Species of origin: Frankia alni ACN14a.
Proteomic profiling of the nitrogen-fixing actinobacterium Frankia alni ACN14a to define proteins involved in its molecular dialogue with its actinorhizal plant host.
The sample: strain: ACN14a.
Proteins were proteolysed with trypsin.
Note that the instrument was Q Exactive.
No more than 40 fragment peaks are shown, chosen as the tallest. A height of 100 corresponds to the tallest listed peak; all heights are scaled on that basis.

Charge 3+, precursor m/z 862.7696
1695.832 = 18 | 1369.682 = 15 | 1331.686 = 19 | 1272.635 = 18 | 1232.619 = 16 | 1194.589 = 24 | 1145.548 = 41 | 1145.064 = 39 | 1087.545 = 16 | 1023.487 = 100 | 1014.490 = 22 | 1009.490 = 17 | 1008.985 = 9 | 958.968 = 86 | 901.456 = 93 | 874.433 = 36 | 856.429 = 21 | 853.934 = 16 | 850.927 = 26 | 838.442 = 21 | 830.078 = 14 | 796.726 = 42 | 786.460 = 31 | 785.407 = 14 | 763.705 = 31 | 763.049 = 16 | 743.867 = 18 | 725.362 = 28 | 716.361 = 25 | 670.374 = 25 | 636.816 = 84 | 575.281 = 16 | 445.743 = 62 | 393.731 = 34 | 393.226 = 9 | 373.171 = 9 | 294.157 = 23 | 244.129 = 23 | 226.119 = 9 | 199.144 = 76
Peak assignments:
b2: 199.14
internal DK: 244.13
internal DKE: 373.17
y7++: 393.73
y13++: 636.82
b6: 670.37
y15++: 743.87
y22+++: 763.71
b7: 785.41
y7: 786.46
y23+++: 796.73
y17++: 850.93
y18++: 901.46
y19++: 958.97
y20-H2O++: 1014.49
y20++: 1023.49
y21++: 1087.55
y22++: 1145.06
y23++: 1194.59
y13: 1272.64
Putative peptide: VVVDKEN(+0.98)TTIVDGGGEADAVADRVR [0.90]
Theoretical neutral mass: 2585.2933 Da | Precursor error: -2.4 ppm | Explained intensity: 65% | Bonds covered: 10 of 24 | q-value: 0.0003 | Order not fixed by the main ion series: T9-I10, V11-D12, G13-D18, A19-R25